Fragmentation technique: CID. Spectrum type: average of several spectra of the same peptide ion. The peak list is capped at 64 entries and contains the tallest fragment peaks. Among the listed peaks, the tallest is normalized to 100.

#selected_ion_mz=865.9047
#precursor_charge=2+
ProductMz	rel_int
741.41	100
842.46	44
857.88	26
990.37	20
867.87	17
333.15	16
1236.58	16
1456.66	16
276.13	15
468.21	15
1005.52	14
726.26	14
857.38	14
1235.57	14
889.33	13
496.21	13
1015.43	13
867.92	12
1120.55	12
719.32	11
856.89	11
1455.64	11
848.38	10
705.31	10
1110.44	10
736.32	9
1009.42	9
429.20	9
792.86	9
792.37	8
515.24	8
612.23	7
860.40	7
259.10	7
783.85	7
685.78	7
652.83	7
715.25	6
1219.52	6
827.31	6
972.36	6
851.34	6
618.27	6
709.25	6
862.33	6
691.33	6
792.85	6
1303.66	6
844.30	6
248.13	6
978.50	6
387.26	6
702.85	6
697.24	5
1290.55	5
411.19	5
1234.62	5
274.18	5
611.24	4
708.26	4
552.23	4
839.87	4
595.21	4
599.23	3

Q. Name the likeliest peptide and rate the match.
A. FQGYDDYTPEQLVR
Match confidence: very high

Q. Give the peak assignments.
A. 248.13 -> a2, 259.10 -> b2-NH3, 274.18 -> y2, 276.13 -> b2, 333.15 -> b3, 387.26 -> y3, 468.21 -> a4, 496.21 -> b4, 611.24 -> b5, 708.26 -> b6-H2O, 709.25 -> b6-NH3, 719.32 -> y12-H2O++, 726.26 -> b6, 741.41 -> y6, 783.85 -> y13-NH3++, 792.37 -> y13++, 792.86 -> y13++ M+1, 842.46 -> y7, 856.89 -> precursor-H2O++, 857.38 -> precursor-NH3++, 857.88 -> precursor-NH3++ M+1, 889.33 -> b7, 972.36 -> b8-H2O, 990.37 -> b8, 1005.52 -> y8, 1120.55 -> y9, 1235.57 -> y10, 1236.58 -> y10 M+1, 1455.64 -> y12, 1456.66 -> y12 M+1

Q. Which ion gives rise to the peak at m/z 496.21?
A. The peak at m/z 496.21 belongs to b4, i.e. the first 4 residues (FQGY), charge 1+.

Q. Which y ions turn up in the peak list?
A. y2, y3, y6, y7, y8, y9, y10, y12 and y13.